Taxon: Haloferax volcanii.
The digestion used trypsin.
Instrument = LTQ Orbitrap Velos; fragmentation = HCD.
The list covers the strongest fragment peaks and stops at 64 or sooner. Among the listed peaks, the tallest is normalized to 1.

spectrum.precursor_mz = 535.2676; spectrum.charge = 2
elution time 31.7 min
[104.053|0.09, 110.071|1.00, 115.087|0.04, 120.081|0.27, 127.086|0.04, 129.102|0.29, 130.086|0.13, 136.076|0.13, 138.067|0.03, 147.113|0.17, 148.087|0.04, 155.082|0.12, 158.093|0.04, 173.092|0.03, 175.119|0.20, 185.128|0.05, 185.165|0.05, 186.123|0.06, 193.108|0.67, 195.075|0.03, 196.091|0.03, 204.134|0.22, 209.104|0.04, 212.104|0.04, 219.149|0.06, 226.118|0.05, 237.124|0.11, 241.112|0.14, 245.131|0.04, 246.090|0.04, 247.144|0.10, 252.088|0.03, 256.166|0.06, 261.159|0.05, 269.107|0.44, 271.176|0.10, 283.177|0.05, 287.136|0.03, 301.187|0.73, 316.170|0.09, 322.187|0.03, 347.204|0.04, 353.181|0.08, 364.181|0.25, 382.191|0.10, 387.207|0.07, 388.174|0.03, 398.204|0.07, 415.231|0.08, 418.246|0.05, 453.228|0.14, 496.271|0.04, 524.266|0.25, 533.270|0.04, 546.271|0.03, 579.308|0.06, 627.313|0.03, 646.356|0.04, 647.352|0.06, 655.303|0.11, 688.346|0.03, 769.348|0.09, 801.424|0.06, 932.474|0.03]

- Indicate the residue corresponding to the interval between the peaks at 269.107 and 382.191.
  The gap is 113.084, which matches leucine or isoleucine (L/I), residue mass 113.084.

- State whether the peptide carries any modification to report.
  The answer is no.

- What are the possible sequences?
  HMLAAMNPGK
Confidence: 0.99

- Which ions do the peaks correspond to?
  - y_1, 147.113
- y_2, 204.134
- y_3, 301.187
- y_4, 415.231
- y_5, 546.271
- y_7, 688.346
- y_8, 801.424
- y_9, 932.474
- b_2, 269.107
- b_3, 382.191
- b_4, 453.228
- b_5, 524.266
- b_6, 655.303
- b_7, 769.348
- y_1-H2O, 129.102
- y_1-NH3, 130.086
- y_2-H2O, 186.123
- y_3-H2O, 283.177
- y_4-NH3, 398.204
- b_3-H2O, 364.181
- a_2, 241.112
- a_5, 496.271
- a_6, 627.313
- int PG-CO, 127.086
- int PG, 155.082
- int LA, 185.128
- int NP, 212.104
- int ML, 245.131
- int MN, 246.090
- int LAA, 256.166
- int MLA, 316.170
- int MLAA, 387.207
- M immonium, 104.053
- H immonium, 110.071

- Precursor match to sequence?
  Calculated m/z 535.2677 implies an error of -0.2 ppm.